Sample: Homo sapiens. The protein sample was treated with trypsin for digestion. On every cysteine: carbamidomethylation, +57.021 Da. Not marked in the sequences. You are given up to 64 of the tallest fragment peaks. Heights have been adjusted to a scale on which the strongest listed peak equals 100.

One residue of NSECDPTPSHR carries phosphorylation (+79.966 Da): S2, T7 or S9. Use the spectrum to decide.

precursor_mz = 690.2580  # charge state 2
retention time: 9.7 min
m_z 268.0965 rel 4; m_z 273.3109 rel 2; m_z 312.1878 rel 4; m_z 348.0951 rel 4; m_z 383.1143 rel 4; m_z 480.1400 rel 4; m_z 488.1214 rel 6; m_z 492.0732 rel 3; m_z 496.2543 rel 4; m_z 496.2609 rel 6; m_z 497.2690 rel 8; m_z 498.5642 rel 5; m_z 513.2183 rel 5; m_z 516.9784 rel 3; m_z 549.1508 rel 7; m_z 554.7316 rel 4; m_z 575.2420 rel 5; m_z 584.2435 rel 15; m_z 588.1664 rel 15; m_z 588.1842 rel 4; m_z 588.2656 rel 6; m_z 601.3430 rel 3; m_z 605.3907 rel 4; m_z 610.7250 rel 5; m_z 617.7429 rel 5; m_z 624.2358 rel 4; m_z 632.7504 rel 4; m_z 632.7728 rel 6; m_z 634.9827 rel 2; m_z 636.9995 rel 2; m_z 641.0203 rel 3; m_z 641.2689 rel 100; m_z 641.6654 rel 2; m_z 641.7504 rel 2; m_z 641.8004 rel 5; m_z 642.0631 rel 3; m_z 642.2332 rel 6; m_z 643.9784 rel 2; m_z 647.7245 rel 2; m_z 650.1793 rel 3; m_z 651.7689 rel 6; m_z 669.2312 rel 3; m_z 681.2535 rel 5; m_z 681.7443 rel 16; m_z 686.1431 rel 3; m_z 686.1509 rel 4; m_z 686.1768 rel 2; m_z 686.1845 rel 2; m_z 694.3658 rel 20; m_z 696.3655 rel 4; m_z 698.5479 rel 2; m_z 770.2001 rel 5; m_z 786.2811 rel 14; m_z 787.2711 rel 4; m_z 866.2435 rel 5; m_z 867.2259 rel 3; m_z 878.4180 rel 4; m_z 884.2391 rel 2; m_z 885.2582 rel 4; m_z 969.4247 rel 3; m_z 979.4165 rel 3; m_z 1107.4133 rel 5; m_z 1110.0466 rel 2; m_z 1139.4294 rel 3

When tested against b5 at 686.1509, y6 at 694.3658 and y8 at 969.4247, the placement at S2 holds and the placement at T7 does not. A modification at S2 accounts for y4 at 496.2609, b5 at 686.1509 and y6 at 694.3658, whereas one at S9 does not. So it is S2: NS[+79.9663]ECDPTPSHR.

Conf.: 0.99
Fragment assignments: 496.2609 y4; 584.2435 y10-H3PO4^2; 624.2358 y10-H2O^2; 641.2689 p-H3PO4^2; 681.2535 p-H2O^2; 681.7443 p-NH3^2; 686.1509 b5; 694.3658 y6; 786.2811 b7-H3PO4; 866.2435 b7-H2O; 867.2259 b7-NH3; 969.4247 y8; 1107.4133 b10-H3PO4